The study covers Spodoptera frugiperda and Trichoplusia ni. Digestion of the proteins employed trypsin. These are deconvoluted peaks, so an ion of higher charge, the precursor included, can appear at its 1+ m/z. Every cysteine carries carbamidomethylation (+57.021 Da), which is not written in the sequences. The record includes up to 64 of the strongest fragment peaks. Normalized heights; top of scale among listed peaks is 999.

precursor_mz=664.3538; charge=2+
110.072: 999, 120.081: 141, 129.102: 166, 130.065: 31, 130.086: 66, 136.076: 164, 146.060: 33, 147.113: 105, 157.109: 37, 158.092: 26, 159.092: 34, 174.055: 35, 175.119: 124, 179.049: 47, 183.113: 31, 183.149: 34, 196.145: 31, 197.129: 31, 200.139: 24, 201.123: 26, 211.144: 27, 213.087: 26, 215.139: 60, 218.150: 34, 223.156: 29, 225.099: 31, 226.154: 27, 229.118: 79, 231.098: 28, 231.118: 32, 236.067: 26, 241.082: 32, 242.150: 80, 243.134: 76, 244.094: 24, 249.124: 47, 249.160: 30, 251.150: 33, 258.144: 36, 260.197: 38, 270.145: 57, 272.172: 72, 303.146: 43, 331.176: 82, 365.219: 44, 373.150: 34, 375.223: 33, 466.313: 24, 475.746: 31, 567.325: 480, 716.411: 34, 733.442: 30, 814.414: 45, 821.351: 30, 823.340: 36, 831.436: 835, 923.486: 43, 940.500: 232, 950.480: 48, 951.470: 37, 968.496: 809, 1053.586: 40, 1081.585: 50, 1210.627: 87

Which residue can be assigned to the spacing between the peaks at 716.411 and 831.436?
They sit 115.025 apart, and that matches aspartate (D) (residue mass 115.027).

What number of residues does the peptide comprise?
The peptide is 11 residues long.

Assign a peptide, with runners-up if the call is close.
RPLVSYDHIEV (0.99)

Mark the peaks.
110.072: Imm-H | 136.076: Imm-Y | 183.149: int. PL-CO | 211.144: int. PL | 215.139: int. IE-CO | 223.156: int. HI-CO | 229.118: y_2-H2O | 243.134: int. IE | 251.150: int. HI | 466.313: b_4 | 475.746: b_8-H2O++ | 716.411: b_6 | 814.414: b_7-NH3 | 831.436: b_7 | 940.500: a_8 | 950.480: b_8-H2O | 951.470: b_8-NH3 | 968.496: b_8 | 1053.586: a_9 | 1081.585: b_9 | 1210.627: b_10

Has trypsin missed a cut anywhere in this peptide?
Zero.

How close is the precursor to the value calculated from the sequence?
The theoretical m/z is 664.3539, which gives an error of -0.1 ppm.

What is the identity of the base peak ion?
The m/z 110.072 peak is Imm-H, meaning the immonium ion of histidine.